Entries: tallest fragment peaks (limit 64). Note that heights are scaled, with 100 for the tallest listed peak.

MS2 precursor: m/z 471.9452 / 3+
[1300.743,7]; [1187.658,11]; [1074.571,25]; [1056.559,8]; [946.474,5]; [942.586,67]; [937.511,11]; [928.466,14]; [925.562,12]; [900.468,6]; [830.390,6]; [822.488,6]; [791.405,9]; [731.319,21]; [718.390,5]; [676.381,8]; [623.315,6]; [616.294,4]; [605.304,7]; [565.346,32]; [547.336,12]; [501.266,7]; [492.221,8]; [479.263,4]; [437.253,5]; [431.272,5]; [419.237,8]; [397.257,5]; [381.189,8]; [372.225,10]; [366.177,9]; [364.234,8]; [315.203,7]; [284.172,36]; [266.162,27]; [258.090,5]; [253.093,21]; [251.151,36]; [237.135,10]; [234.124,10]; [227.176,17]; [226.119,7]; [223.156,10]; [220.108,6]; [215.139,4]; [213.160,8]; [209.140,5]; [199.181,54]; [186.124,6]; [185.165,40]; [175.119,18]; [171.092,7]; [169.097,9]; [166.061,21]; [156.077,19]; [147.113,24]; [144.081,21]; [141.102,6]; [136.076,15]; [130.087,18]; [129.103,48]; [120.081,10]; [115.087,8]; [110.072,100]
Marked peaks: 110.072 -> imm. H, 129.103 -> y1-H2O, 130.087 -> y1-NH3, 147.113 -> y1, 199.181 -> a2, 227.176 -> b2, 266.162 -> y2-H2O, 284.172 -> y2, 364.234 -> int(LLH), 366.177 -> int(LHD), 381.189 -> int(HDK), 397.257 -> y3, 479.263 -> int(LLHD), 565.346 -> y5, 676.381 -> y6-H2O, 822.488 -> y7, 937.511 -> y8, 1056.559 -> y9-H2O, 1074.571 -> y9, 1187.658 -> y10, 1300.743 -> y11
Hits:
  ILLHDKEPAIHK (very high, 99%)
Modified residues: none; Molecular formula: C65H108N18O17; Theoretical neutral mass: 1412.8140 Da; Matched intensity: 47%; Bonds covered: 9 of 11; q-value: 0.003; Organism: Spodoptera frugiperda; Neutral mass: 1412.814 Da; Order not shown by the fragments: K6-E7, P8-A9

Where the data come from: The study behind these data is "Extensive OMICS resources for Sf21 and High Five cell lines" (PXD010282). Organisms in this study: Spodoptera frugiperda and Trichoplusia ni. Sample details: strain: Sf21; material: cells; extract: tryptic peptides, high pH reversed-phase prefractionated; method: MaxQuant Andromeda peak list, HCD FTMS. Enzyme: trypsin. Fragment m/z values are singly charged equivalents where a charge could be assigned, and as recorded otherwise.